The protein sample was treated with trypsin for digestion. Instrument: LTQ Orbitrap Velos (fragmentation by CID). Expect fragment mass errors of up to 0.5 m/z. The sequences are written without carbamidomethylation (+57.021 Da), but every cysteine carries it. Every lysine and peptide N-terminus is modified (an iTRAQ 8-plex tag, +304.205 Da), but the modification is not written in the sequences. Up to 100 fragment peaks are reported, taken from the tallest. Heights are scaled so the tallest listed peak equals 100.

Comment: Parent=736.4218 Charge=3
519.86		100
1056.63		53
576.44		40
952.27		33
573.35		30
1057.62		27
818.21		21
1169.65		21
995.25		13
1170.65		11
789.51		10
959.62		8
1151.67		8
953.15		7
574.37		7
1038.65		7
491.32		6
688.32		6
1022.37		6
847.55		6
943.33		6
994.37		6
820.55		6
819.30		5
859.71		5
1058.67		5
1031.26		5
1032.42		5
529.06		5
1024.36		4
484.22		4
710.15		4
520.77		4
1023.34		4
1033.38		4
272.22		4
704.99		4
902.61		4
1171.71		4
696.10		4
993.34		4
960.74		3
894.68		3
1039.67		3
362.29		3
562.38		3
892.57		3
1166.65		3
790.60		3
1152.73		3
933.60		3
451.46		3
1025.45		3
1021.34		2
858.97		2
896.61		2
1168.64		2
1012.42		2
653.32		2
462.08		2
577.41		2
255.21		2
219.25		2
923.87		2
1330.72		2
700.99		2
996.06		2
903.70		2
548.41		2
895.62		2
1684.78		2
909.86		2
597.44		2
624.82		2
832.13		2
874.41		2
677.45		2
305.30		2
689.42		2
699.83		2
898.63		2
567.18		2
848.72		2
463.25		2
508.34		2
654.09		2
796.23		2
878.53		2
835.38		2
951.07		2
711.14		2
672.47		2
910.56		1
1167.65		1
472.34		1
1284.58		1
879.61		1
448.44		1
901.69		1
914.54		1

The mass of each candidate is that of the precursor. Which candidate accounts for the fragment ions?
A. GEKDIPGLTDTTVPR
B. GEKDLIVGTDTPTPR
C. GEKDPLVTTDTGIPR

Candidate A: GEKDIPGLTDTTVPR.

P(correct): 99%
Matched peaks: 272.22: y2, 573.35: y5, 688.32: y6, 789.51: y7, 902.61: y8, 1056.63: y10, 529.06: y10^2+, 1169.65: y11, 858.97: y13^2+, 362.29: b1, 491.32: b2, 1038.65: b4, 519.86: b4^2+, 576.44: b5^2+, 710.15: b8^2+, 818.21: b10^2+, 255.21: y2-NH3, 700.99: b8-H2O^2+, 959.62: y9 or b13-H2O^2+, 1151.67: b5 or y11-H2O, 574.37: y5 isotope, 689.42: y6 isotope, 790.60: y7 isotope, 903.70: y8 isotope, 1039.67: b4 isotope, 1057.62: y10 isotope, 1170.65: y11 isotope